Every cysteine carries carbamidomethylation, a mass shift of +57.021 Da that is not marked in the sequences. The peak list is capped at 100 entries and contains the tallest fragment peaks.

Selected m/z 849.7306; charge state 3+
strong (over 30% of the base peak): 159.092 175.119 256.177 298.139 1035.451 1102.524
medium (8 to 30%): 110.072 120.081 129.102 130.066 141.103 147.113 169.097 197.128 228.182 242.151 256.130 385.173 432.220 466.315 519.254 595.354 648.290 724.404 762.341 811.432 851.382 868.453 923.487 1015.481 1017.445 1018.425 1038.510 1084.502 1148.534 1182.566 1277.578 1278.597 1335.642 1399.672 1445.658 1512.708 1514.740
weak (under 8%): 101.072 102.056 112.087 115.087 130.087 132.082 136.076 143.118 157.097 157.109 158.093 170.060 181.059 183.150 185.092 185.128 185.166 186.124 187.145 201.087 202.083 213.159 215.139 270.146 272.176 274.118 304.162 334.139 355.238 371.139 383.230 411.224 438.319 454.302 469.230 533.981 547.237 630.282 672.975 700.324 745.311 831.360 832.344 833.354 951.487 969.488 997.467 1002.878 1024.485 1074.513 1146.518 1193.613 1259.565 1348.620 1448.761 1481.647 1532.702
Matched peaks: [(1035.45, "y8+"), (298.14, "PAE internal"), (159.09, "immonium W"), (1102.52, "b10+"), (175.12, "y1+"), (256.18, "b2+"), (1148.53, "y9+"), (762.34, "y6+"), (519.25, "y4+"), (169.10, "PA internal"), (1015.48, "b9+"), (1399.67, "b13+"), (141.10, "PA-CO internal"), (724.40, "b6+"), (648.29, "y5+"), (868.45, "b8+"), (228.18, "a2+"), (120.08, "b2-NH3++"), (1277.58, "y10+"), (595.35, "b5+"), (385.17, "SPAE internal"), (1445.66, "y12+"), (1084.50, "b10-H2O+"), (432.22, "y3+"), (466.32, "b4+"), (811.43, "b7+"), (256.13, "SPA internal"), (1017.45, "y8-H2O+"), (1018.43, "y8-NH3+"), (197.13, "VP internal"), (102.06, "immonium E"), (304.16, "y2+"), (630.28, "y5-H2O+"), (157.10, "SP-CO internal"), (745.31, "y6-NH3+"), (201.09, "AE internal"), (1146.52, "y20++"), (411.22, "PAEI internal"), (1259.57, "y10-H2O+"), (951.49, "b9-CH4SO+"), (158.09, "y1-NH3+"), (833.35, "y7-NH3+ isotope"), (831.36, "y7-H2O+"), (832.34, "y7-NH3+"), (112.09, "immonium R-NH3"), (185.09, "SP internal"), (997.47, "b9-H2O+"), (1348.62, "y11+"), (1532.70, "y13+"), (274.12, "WS internal"), (700.32, "b13++"), (202.08, "SN internal"), (469.23, "PLEE internal"), (438.32, "a4+"), (101.07, "immonium Q"), (157.11, "y1-H2O+")]
Best hit: RVPLEESGM(ox)SPAEIWSNESQER
Assignment confidence: 0.99
Molecular formula: C106H167N31O40S
Matched intensity: 74%
Bonds covered: 18 of 21
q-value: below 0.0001
Protein match: Phosphoribosylformylglycinamidine synthase (purL, A0ABR4RA34)
Position in protein: 543-564
Species: Bordetella bronchiseptica
Observed mass: 2546.170 Da
Stretches of unproven order: R1-V2, P3-L4, W15-S16

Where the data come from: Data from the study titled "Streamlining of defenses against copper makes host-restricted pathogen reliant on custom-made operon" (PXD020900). Species sampled: Bordetella bronchiseptica. Sample details: material: cells; medium: Stainer-Scholte medium. The protein sample was treated with trypsin for digestion. The peptides were measured on Q Exactive.